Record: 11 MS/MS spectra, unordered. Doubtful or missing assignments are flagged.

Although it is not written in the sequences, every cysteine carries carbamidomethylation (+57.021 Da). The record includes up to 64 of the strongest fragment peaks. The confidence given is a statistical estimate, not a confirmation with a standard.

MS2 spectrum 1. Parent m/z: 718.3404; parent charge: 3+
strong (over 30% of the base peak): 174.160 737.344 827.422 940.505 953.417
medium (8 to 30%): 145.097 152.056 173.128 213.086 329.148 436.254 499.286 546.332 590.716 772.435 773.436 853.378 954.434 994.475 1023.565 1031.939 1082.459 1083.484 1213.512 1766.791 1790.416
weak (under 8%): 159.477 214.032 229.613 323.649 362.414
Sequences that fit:
1. KLQEAQELMETDGDEFAAK [probable]
Mods: none; Taxon: Caenorhabditis elegans; Residues the ladder does not order: K1-E4, A5-E7, T11-D12, G13-E15, A17-K19
Fragment ions:
| m/z | ion |
|---|---|
| 145.10 | y3^2+ |
| 436.25 | y4 |
| 737.34 | y7 |
| 953.42 | y9 |
| 1082.46 | y10 |
| 499.29 | b4 |
| 827.42 | b7 |
| 940.51 | b8 |

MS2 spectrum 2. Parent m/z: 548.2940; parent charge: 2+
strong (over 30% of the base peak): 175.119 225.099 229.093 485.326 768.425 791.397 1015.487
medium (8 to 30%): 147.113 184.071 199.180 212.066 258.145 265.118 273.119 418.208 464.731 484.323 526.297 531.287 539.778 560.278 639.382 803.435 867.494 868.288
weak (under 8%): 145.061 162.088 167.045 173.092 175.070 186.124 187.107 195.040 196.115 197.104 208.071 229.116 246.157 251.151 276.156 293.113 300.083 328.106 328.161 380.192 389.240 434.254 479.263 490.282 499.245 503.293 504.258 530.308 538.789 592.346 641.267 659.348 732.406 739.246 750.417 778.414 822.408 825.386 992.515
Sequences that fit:
1. NNVELHIEK [confident]
Mods: none; Taxon: Caenorhabditis elegans; Residues the ladder does not order: none
Fragment ions:
| m/z | ion |
|---|---|
| 147.11 | y1 |
| 276.16 | y2 |
| 389.24 | y3 |
| 526.30 | y4 |
| 639.38 | y5 |
| 768.43 | y6 |
| 867.49 | y7 |
| 434.25 | y7^2+ |
| 229.09 | b2 |
| 328.16 | b3 |
| 258.15 | y2-H2O |
| 750.42 | y6-H2O |
| 212.07 | b2-NH3 |
| 539.78 | precursor-NH3^2+ |
| 380.19 | internal ELH |
| 479.26 | internal VELH |

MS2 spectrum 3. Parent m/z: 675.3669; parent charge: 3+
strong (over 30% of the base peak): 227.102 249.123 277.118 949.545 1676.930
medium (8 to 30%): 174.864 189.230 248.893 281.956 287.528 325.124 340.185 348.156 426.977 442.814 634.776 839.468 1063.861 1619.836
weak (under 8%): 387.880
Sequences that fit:
1. FEAPEILFQPHLINVEK [possible]
Fragment ions:
| m/z | ion |
|---|---|
| 949.55 | y8 |
| 1676.93 | y14 |
| 277.12 | b2 |
| 348.16 | b3 |
| 249.12 | a2 |
| 227.10 | internal PE |
| 340.19 | internal PEI |

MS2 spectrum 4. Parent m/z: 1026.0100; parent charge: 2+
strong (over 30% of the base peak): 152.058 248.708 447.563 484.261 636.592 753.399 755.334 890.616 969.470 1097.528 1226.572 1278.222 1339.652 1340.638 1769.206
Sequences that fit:
1. DIQNQLIEGATLGWDSYK [probable]
Mods: none; Taxon: Caenorhabditis elegans; Residues the ladder does not order: D1-L6, G9-A10, T11-L12, G13-K18
Fragment ions:
| m/z | ion |
|---|---|
| 755.33 | y6 |
| 969.47 | y8 |
| 1097.53 | y10 |
| 1226.57 | y11 |
| 1339.65 | y12 |

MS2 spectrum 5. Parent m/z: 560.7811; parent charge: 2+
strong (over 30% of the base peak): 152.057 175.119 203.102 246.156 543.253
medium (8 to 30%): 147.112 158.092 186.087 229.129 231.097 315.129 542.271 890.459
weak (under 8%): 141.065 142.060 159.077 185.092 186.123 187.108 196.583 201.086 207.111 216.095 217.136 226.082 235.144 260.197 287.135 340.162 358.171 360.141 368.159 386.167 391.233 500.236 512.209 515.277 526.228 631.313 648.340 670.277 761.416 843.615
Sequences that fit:
1. TEEIQEMIK [confident]
Mods: none; Taxon: Caenorhabditis elegans; Residues the ladder does not order: T1-E2, Q5-E6
Fragment ions:
| m/z | ion |
|---|---|
| 147.11 | y1 |
| 260.20 | y2 |
| 391.23 | y3 |
| 648.34 | y5 |
| 761.42 | y6 |
| 890.46 | y7 |
| 231.10 | b2 |
| 360.14 | b3 |
| 631.31 | y5-NH3 |
| 203.10 | a2 |
| 500.24 | internal EEIQ |

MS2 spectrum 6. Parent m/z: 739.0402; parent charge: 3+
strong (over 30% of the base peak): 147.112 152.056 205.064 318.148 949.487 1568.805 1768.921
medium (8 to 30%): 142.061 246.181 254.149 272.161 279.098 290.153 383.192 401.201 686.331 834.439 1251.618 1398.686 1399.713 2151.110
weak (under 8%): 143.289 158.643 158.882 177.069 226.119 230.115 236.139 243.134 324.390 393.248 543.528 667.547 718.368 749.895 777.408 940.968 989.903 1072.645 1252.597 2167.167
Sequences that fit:
1. M(+15.99)GIETVAVFSDADRNSLFVK [confident]
Mods: oxidation on M1; Taxon: Caenorhabditis elegans; Residues the ladder does not order: M1-G2, A7-L17
Fragment ions:
| m/z | ion |
|---|---|
| 147.11 | y1 |
| 246.18 | y2 |
| 393.25 | y3 |
| 1568.81 | y14 |
| 834.44 | y15^2+ |
| 1768.92 | y16 |
| 949.49 | y17^2+ |
| 205.06 | b2 |
| 318.15 | b3 |
| 940.97 | y17-NH3^2+ |
| 254.15 | b3-CH4SO |
| 383.19 | b4-CH4SO |
| 177.07 | a2 |
| 290.15 | a3 |
| 243.13 | internal IE |
| 272.16 | internal TVA |
| 401.20 | internal GIET |

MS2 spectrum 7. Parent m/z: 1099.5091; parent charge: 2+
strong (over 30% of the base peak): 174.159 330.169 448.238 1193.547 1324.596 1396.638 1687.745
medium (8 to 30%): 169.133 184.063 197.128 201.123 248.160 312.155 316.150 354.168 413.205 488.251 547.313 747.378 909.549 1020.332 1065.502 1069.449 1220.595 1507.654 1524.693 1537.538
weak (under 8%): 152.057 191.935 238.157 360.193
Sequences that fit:
1. SIDPVYQAMETSEAEVAETK [probable]
Mods: none; Taxon: Caenorhabditis elegans; Residues the ladder does not order: S1-I2, V5-A8, E10-E13, A14-E15, A17-E18, T19-K20
Fragment ions:
| m/z | ion |
|---|---|
| 248.16 | y2 |
| 448.24 | y4 |
| 547.31 | y5 |
| 747.38 | y7 |
| 1193.55 | y11 |
| 1324.60 | y12 |
| 201.12 | b2 |
| 316.15 | b3 |
| 413.21 | b4 |
| 312.16 | internal DPV |
| 360.19 | internal PVY |
| 488.25 | internal PVYQ |

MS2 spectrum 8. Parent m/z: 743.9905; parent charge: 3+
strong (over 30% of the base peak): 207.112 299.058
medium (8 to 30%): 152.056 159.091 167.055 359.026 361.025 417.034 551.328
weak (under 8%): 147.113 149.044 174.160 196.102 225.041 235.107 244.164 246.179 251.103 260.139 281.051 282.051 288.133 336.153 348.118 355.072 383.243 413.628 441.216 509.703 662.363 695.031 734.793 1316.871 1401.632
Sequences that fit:
1. AYTWFCEDFSEDQPAHVK [probable]
Mods: only the fixed ones; Taxon: Caenorhabditis elegans; Residues the ladder does not order: A1-Y2, W4-C6, E7-Q13, P14-A15
Fragment ions:
| m/z | ion |
|---|---|
| 147.11 | y1 |
| 246.18 | y2 |
| 383.24 | y3 |
| 551.33 | y5 |
| 1401.63 | y12 |
| 235.11 | b2 |
| 336.15 | b3 |
| 662.36 | y6-NH3 |
| 207.11 | a2 |
| 159.09 | immonium W |

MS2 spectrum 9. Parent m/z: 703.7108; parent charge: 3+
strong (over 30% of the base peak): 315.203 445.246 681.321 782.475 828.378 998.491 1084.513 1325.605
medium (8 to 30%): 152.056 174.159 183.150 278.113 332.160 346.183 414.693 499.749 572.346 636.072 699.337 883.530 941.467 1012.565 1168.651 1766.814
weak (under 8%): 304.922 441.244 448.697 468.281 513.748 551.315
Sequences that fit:
1. RLDGEQEIGVETPIGTVPAK [probable]
Mods: none; Taxon: Caenorhabditis elegans; Residues the ladder does not order: R1-Q6, P13-I14, G15-V17, P18-K20
Fragment ions:
| m/z | ion |
|---|---|
| 315.20 | y3 |
| 572.35 | y6 |
| 782.48 | y8 |
| 883.53 | y9 |
| 1012.57 | y10 |
| 1168.65 | y12 |
| 699.34 | b6 |
| 828.38 | b7 |
| 414.69 | b7^2+ |
| 941.47 | b8 |
| 998.49 | b9 |
| 499.75 | b9^2+ |
| 681.32 | b6-H2O |
| 468.28 | internal PIGTV |

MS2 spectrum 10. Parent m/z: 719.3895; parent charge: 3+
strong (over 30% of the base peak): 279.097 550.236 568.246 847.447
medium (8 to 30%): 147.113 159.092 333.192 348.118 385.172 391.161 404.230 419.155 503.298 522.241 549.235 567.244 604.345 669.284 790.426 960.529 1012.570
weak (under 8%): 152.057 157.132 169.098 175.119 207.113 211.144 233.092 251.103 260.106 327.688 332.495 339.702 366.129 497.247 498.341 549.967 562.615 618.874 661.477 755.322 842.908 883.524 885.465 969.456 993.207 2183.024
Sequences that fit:
1. VCPIFQVSNVEGTNLPLLR [probable]
Mods: only the fixed ones; Taxon: Caenorhabditis elegans; Residues the ladder does not order: V1-C2, P3-V10, G12-L15, P16-L18
Fragment ions:
| m/z | ion |
|---|---|
| 175.12 | y1 |
| 498.34 | y4 |
| 883.52 | y8 |
| 1012.57 | y9 |
| 260.11 | b2 |
| 604.35 | y11-H2O^2+ |

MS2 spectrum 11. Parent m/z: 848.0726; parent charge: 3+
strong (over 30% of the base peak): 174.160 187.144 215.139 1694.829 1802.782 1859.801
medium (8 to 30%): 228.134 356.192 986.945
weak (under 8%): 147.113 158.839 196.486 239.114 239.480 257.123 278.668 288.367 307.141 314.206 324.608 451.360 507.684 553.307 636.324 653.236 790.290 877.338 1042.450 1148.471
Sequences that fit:
1. TIVQQIGPGMLQQMQVHCDACK [probable]
Mods: only the fixed ones; Taxon: Caenorhabditis elegans; Residues the ladder does not order: T1-I2, P8-Q13, M14-V16, C18-A20
Fragment ions:
| m/z | ion |
|---|---|
| 147.11 | y1 |
| 307.14 | y2 |
| 653.24 | y5 |
| 790.29 | y6 |
| 1148.47 | y9 |
| 1802.78 | y15 |
| 1859.80 | y16 |
| 986.95 | y17^2+ |
| 215.14 | b2 |
| 314.21 | b3 |
| 1042.45 | y18-NH3^2+ |
| 187.14 | a2 |
| 228.13 | internal VQ |
| 257.12 | internal QQ |
| 356.19 | internal VQQ |

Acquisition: The sample material stems from Caenorhabditis elegans. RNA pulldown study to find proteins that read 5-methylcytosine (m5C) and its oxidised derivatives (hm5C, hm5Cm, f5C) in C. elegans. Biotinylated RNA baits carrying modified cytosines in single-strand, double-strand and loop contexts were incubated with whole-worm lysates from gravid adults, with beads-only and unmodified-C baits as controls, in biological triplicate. Proteolysis was carried out with trypsin. Tandem mass spectra were obtained on Q Exactive. Processing: isotope clusters collapsed and converted to charge 1; other peaks left as measured.